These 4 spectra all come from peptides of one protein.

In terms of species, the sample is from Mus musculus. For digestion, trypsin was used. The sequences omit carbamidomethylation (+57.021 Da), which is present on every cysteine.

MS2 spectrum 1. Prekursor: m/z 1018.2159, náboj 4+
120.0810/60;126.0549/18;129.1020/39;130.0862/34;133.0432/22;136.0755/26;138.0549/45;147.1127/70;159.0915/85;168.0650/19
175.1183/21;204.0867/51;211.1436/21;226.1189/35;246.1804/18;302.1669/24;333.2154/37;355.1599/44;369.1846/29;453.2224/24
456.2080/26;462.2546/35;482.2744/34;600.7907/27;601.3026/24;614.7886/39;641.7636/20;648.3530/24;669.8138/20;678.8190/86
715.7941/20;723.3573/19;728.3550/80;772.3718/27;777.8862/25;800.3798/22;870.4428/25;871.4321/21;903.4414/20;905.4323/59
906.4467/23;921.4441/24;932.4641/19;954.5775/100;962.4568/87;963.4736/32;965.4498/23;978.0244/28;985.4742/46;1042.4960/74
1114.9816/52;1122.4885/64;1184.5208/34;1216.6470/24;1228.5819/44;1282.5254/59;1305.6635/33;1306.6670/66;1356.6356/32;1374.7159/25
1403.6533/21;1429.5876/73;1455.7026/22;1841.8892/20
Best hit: RPDLPSGFDGWQVVDATPQETSSGIFCCGPCSVESVK
Confidence in the match: firm
Close rivals: -
Fragment matches: 962.4568 y9+, 678.8190 b12++, 159.0915 imm(W), 728.3550 b13++, 1042.4960 b10+, 1429.5876 y12+, 147.1127 y1+, 1122.4885 y10+, 120.0810 imm(F), 905.4323 y8+, 1282.5254 y11+, 1114.9816 y20++, 985.4742 b9+, 355.1599 PQE internal, 1228.5819 b11+, 129.1020 y1-H2O+, 614.7886 b11++, 333.2154 y3+, 226.1189 PQ internal, 462.2546 y4+, 482.2744 b4+, 130.0862 y1-NH3+, 1356.6356 b12+, 369.1846 b3+, 456.2080 TPQE internal, 777.8862 b14++, 870.4428 b8+, 921.4441 b17++, 648.3530 y6+, 453.2224 y8++, 133.0432 imm(C(cam)), 1455.7026 b13+, 211.1436 LP internal, 641.7636 y11++, 1841.8892 b17+, 669.8138 b12-H2O++, 246.1804 y2+

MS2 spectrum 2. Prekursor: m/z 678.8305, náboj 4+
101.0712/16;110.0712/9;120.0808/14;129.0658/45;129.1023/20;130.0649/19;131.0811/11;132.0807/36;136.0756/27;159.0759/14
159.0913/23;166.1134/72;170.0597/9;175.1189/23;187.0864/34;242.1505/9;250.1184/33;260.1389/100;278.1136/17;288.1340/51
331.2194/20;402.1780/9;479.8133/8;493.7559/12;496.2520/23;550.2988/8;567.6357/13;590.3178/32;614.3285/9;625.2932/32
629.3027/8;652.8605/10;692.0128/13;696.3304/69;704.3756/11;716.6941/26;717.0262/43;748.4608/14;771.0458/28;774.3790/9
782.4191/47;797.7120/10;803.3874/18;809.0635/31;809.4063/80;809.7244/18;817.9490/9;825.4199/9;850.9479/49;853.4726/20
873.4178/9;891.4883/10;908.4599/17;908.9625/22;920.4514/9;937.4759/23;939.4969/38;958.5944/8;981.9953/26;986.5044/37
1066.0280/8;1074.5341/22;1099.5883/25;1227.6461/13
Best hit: TWNYGQFDHGVLDACLYILDRR
Confidence in the match: firm
Close rivals: -
Fragment matches: 260.1389 a2+, 166.1134 y2++, 288.1340 b2+, 850.9479 y14++, 782.4191 y13++, 717.0262 y18+++ M+1, 250.1184 NY-CO internal, 590.3178 y9++, 809.0635 y20+++, 771.0458 y19+++, 136.0756 imm(Y), 716.6941 y18+++, 981.9953 y16++, 175.1189 y1+, 159.0913 imm(W), 908.9625 y15++ M+1, 1074.5341 y18++, 331.2194 y2+, 908.4599 y15++, 278.1136 NY internal, 101.0712 imm(Q), 120.0808 imm(F), 567.6357 y14+++, 704.3756 y11++, 402.1780 b3+, 110.0712 imm(H), 1066.0280 y18-NH3++

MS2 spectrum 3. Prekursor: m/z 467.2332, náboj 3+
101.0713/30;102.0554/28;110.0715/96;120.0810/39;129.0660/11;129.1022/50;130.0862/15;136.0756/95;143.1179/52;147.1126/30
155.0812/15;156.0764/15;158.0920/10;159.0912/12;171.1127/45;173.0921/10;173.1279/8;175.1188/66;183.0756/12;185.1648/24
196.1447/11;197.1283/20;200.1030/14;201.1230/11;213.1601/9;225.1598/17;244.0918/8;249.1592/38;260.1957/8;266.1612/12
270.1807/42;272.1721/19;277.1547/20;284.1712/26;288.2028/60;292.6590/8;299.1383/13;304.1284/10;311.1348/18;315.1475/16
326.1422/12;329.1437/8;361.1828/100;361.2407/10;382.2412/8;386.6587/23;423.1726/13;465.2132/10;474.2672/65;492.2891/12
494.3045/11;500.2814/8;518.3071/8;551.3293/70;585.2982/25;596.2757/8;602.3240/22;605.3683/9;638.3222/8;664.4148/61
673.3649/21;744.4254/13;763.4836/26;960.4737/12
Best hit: IYYGTEAQIGER
Confidence in the match: firm
Close rivals: -
Fragment matches: 361.1828 y3+, 136.0756 imm(Y), 175.1188 y1+, 474.2672 y4+, 249.1592 a2+, 101.0713 imm(Q), 102.0554 imm(E), 585.2982 y5-NH3+, 602.3240 y5+, 673.3649 y6+, 277.1547 b2+, 311.1348 EAQ-H2O internal, 960.4737 y9+, 158.0920 y1-NH3+, 329.1437 EAQ internal, 292.6590 y5-H2O++

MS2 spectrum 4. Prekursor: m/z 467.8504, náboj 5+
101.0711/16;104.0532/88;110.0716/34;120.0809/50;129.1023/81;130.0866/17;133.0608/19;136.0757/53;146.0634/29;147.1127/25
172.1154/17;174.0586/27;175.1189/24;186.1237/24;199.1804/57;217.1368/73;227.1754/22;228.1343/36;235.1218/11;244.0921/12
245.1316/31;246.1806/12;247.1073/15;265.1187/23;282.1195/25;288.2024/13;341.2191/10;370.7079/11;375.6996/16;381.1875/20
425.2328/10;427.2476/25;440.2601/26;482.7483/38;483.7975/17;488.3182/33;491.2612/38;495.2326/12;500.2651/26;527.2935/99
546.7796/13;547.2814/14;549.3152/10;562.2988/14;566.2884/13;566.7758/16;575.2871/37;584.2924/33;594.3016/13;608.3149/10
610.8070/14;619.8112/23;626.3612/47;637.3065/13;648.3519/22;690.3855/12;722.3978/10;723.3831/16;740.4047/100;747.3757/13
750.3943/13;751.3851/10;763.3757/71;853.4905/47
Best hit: EYKPHLVDQGAMLLNVSGHVK
Confidence in the match: firm
Close rivals: -
Fragment matches: 740.4047 y7+, 527.2935 y5+, 104.0532 imm(M), 129.1023 y1-H2O+, 217.1368 ML-CO internal, 199.1804 LL-CO internal, 136.0757 imm(Y), 853.4905 y8+, 626.3612 y6+, 482.7483 b8-H2O++, 575.2871 b10-H2O++, 228.1343 LN internal, 110.0716 imm(H), 584.2924 b10++, 245.1316 ML internal, 440.2601 y4+, 147.1127 y1+, 427.2476 y8++, 282.1195 SGH internal, 619.8112 b11++, 265.1187 a2+, 227.1754 LL internal, 381.1875 VSGH internal, 130.0866 y1-NH3+, 723.3831 y7-NH3+, 375.6996 b6-H2O++, 101.0711 imm(Q), 562.2988 PHLVD internal, 610.8070 b11-H2O++, 547.2814 b9-H2O++ M+1, 637.3065 b5-H2O+, 750.3943 b6-H2O+, 546.7796 b9-H2O++, 246.1806 y2+, 244.0921 DQ internal, 370.7079 y7++, 722.3978 y7-H2O+, 549.3152 y10++, 341.2191 LLN internal, 425.2328 b7-H2O++

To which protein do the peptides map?
Protein-glutamine gamma-glutamyltransferase K (Tgm1, Q9JLF6).

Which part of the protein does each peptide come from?
IYYGTEAQIGER (274-285), TWNYGQFDHGVLDACLYILDRR (286-307), RPDLPSGFDGWQVVDATPQETSSGIFCCGPCSVESVK (444-480), EYKPHLVDQGAMLLNVSGHVK (653-673).

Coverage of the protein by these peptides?
The protein has 815 residues and they cover 92 of them (11%).